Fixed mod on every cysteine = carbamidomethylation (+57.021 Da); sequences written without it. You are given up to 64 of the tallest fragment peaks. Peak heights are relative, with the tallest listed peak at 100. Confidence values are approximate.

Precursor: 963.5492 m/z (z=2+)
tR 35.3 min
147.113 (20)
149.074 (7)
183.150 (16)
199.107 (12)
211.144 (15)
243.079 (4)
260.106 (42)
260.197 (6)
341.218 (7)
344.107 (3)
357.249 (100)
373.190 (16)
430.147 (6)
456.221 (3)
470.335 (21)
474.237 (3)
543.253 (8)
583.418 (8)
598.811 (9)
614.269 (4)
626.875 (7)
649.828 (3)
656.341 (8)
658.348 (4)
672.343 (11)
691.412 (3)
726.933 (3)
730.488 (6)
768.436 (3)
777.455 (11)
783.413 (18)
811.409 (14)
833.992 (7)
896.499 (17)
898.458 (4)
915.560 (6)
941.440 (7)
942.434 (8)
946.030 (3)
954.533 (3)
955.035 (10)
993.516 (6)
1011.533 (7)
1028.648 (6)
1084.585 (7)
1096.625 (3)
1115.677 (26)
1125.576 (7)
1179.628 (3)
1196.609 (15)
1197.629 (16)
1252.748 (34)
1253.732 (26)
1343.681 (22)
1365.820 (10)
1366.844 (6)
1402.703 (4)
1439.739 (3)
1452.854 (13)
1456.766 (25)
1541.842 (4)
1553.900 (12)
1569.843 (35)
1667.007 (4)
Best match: MQITSLHSLNAFLLPIK
Match probability: 99%
Mods: none; Elemental formula: C89H148N22O23S; Calculated mass: 1925.0808 Da; Taxon: Homo sapiens; Precursor neutral mass: 1925.084 Da; Residues the ladder does not order: M1-Q2
Ions assigned: y1 147.113, y2 260.197, y3 357.249, y4 470.335, y5 583.418, y6 730.488, y8 915.560, y9 1028.648, y10 1115.677, y11 1252.748, y11++ 626.875, y12 1365.820, y13 1452.854, y13++ 726.933, y14 1553.900, y14++ 777.455, y15 1667.007, y15++ 833.992, b2 260.106, b3 373.190, b4 474.237, b7 811.409, b8 898.458, b9 1011.533, b10 1125.576, b11 1196.609, b11++ 598.811, b12 1343.681, b12++ 672.343, b13 1456.766, b14 1569.843, b2-NH3 243.079, b4-H2O 456.221, b5-H2O 543.253, b6-H2O 656.341, b9-H2O 993.516, b13-NH3 1439.739, a7 783.413, a14 1541.842, prec-H2O++ 954.533, prec-NH3++ 955.035, int LP-CO 183.150, int LP 211.144

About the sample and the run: In terms of species, the sample is from Homo sapiens. Sample details: run type: fraction series; strain: Hep3B; material: cells; health: hepatocellular carcinoma; method: Q Exactive, data-dependent LC-MS/MS; fraction: fraction 22. Fragmentation technique: HCD.